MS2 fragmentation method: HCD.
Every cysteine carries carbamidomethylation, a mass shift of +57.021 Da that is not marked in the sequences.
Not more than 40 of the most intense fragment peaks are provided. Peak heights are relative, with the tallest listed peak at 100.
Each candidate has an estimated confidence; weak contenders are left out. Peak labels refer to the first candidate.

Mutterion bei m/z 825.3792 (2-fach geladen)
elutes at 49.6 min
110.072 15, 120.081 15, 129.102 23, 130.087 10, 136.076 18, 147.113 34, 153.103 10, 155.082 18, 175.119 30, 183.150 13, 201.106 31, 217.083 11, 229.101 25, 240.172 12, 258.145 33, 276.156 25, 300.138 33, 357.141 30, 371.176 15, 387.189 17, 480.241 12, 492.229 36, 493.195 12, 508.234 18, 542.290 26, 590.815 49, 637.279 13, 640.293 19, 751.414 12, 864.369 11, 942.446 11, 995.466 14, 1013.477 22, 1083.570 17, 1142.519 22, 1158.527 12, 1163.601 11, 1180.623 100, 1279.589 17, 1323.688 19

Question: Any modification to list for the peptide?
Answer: No, none.

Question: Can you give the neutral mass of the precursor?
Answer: 1648.744 Da, calculated as (m/z − 1.00728) × 2.

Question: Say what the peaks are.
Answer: 147.113 = y1, 276.156 = y2, 492.229 = y4, 942.446 = y8, 1013.477 = y9, 1142.519 = y10, 1279.589 = y11, 640.293 = y11²⁺, 229.101 = b2, 300.138 = b3, 371.176 = b4, 508.234 = b5, 637.279 = b6, 995.466 = b10, 1158.527 = b11, 129.102 = y1-H2O, 130.087 = y1-NH3, 258.145 = y2-H2O, 387.189 = y3-H2O, 864.369 = b9-H2O, 201.106 = a2, 480.241 = a5, 217.083 = int SE, 110.072 = imm. H, 136.076 = imm. Y

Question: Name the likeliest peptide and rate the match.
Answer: PMAAHEASSLYSEEK - confident, 99%

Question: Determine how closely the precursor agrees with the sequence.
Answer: The calculated value is m/z 825.3774, and the resulting error is +2.2 ppm.

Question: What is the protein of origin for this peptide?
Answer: Tyrosine-protein phosphatase non-receptor type 23 (PTPN23, Q9H3S7), residues 362 to 376.

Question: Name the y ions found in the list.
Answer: y1, y2, y4, y8, y9, y10 and y11.